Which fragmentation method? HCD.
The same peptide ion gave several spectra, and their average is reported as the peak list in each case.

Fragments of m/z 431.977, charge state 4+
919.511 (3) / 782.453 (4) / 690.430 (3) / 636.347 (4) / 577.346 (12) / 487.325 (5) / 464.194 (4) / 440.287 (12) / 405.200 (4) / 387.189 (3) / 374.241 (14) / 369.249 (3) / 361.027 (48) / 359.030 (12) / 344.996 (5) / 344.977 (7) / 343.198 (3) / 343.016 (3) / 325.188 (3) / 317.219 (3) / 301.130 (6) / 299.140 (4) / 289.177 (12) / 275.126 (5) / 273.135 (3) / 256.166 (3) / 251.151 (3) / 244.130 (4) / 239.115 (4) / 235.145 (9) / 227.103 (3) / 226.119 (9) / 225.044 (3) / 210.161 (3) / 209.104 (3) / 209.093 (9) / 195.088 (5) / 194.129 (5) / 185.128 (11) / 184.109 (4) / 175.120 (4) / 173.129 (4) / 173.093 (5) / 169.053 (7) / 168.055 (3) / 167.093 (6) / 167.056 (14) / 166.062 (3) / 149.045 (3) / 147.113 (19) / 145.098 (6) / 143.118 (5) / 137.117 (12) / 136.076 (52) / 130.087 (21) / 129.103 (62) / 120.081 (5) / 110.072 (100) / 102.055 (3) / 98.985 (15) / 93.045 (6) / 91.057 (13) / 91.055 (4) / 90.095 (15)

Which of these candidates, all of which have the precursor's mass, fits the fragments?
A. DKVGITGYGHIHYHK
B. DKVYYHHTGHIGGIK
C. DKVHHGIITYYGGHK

B = DKVYYHHTGHIGGIK. Counting the matched b and y ions gives 3 for A, 8 for B and 3 for C.

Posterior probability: 99%
Annotation:
110.07	immonium H
129.10	y1-18
130.09	y1-17
136.08	immonium Y
147.11	y1
226.12	b2-18
227.10	b2-17
244.13	b2
317.22	y3
325.19	b3-18
343.20	b3
374.24	y4
464.19	int YYH
487.33	y5
782.45	y8
919.51	y9